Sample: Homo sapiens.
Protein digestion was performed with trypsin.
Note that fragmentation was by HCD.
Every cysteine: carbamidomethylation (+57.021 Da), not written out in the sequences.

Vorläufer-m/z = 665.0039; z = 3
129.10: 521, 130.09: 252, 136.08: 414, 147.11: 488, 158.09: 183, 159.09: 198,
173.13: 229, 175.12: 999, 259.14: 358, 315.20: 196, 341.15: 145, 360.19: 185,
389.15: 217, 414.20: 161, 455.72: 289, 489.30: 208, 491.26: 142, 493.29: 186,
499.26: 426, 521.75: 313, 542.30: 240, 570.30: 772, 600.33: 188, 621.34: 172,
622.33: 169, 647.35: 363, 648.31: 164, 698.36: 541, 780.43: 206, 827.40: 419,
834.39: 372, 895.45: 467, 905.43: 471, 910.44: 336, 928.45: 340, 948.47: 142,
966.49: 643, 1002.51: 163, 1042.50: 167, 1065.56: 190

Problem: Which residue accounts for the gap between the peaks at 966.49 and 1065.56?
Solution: The two peaks differ by 99.07; this matches valine (V), residue mass 99.07.

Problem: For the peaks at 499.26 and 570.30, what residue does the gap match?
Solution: A residue mass of 71.04, that of alanine (A), matches the observed gap of 71.04.

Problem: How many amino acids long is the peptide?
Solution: 17 residues in total.

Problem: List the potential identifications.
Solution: [Carbamyl]-RVEAAQETVADYQQTIK
Confidence in the match: 99%

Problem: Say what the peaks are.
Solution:
mz,ion
129.10,y1-H2O
130.09,y1-NH3
136.08,Y immonium
147.11,y1
414.20,b7²⁺
455.72,b8-H2O²⁺
489.30,y4
499.26,b4
542.30,a5
570.30,b5
600.33,y5-NH3
698.36,b6
780.43,y6
827.40,b7
895.45,y7
910.44,b8-H2O
928.45,b8
948.47,y8-H2O
966.49,y8
1065.56,y9

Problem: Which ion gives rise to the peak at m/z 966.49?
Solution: The peak at m/z 966.49 is y8: the last 8 residues (ADYQQTIK), charge 1+.

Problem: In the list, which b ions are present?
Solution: b4, b5, b6, b7 and b8.